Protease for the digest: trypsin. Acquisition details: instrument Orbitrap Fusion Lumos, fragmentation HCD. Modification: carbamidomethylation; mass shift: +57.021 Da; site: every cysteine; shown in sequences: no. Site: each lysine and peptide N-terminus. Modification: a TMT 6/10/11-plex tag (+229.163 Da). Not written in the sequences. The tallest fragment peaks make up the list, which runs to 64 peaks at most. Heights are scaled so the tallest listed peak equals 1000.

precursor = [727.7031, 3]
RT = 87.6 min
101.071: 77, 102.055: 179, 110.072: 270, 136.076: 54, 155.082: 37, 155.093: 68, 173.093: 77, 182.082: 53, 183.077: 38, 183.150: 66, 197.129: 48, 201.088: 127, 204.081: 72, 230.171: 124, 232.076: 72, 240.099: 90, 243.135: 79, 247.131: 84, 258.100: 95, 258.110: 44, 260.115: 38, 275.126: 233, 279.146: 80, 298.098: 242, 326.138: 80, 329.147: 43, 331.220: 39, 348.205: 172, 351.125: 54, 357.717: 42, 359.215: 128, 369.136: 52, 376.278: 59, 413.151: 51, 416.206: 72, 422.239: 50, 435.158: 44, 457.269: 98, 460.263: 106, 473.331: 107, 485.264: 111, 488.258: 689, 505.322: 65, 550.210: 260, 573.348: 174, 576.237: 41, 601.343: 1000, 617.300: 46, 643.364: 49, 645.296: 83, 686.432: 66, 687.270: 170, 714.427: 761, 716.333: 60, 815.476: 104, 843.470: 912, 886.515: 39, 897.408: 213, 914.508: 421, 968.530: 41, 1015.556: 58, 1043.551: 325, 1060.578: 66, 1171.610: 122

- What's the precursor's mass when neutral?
  2180.087 Da, calculated as (m/z − 1.00728) × 3.

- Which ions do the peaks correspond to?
  182.08: y1
413.15: y3
550.21: y4
687.27: y5
897.41: y7
359.22: b1
488.26: b2
601.34: b3
714.43: b4
843.47: b5
914.51: b6
1043.55: b7
1171.61: b8
331.22: a1
460.26: a2
573.35: a3
686.43: a4
815.48: a5
886.52: a6
1015.56: a7
173.09: int. EA-CO
183.08: int. EA-H2O
201.09: int. EA
204.08: int. CA-CO
232.08: int. CA
240.10: int. EQ-H2O
243.14: int. EI
247.13: int. HH-CO
258.11: int. EQ
275.13: int. HH
298.10: int. HC
329.15: int. AEQ
348.21: int. PIH
369.14: int. HCA
435.16: int. HHC
485.26: int. EILE
645.30: int. PIHHC
716.33: int. PIHHCA
101.07: imm. Q
102.06: imm. E
110.07: imm. H
136.08: imm. Y
230.17: whole tag

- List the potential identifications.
  EEILEAEQLPIHHCAY
Conf.: 0.99